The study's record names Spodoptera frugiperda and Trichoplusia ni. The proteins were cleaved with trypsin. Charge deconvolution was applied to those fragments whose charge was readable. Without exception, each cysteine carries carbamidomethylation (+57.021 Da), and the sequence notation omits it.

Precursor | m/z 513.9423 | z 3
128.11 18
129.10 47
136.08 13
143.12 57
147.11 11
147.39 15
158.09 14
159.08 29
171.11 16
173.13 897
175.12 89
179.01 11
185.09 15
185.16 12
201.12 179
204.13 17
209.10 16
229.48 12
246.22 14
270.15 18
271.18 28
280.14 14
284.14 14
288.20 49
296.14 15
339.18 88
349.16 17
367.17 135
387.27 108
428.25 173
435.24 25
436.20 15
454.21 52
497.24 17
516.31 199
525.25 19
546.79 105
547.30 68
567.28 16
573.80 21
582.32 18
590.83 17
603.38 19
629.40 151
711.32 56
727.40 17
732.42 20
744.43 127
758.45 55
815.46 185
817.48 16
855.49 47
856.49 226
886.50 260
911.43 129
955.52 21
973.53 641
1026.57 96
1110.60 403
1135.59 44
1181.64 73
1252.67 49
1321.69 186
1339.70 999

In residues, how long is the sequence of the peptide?
15 residues in total.

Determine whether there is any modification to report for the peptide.
No modifications to list.

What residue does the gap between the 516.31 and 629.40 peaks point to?
The step is 113.09; leucine or isoleucine (L/I) has residue mass 113.08 and matches it.

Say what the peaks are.
- y(1) +R, 175.12
- y(2) +L, 288.20
- y(3) +V, 387.27
- y(4) +E, 516.31
- y(5) +L, 629.40
- y(6) +D, 744.43
- y(7) +A, 815.46
- y(8) +A, 886.50
- y(9) +S, 973.53
- y(10) +H, 1110.60
- y(11) +A, 1181.64
- y(12) +A, 1252.67
- y(13) +S, 1339.70
- b(2) +SL, 201.12
- y(1)-NH3, 158.09
- y(2)-NH3, 271.18
- y(6)-NH3, 727.40
- y(8)-NH3^2+, 435.24
- y(9)-H2O, 955.52
- y(10)-H2O^2+, 546.79
- y(11)-H2O^2+, 582.32
- y(13)-H2O, 1321.69
- b(3)-H2O, 270.15
- a(2), 173.13
- SA internal, 159.08
- AH internal, 209.10
- AAH internal, 280.14
- AHS internal, 296.14
- SAAH internal, 367.17

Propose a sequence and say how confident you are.
SLSAAHSAADLEVLR
Conf.: 0.99

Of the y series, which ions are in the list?
y1, y2, y3, y4, y5, y6, y7, y8, y9, y10, y11, y12 and y13.

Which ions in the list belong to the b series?
b2.

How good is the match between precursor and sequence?
Theoretical m/z 513.9424; mass error -0.1 ppm.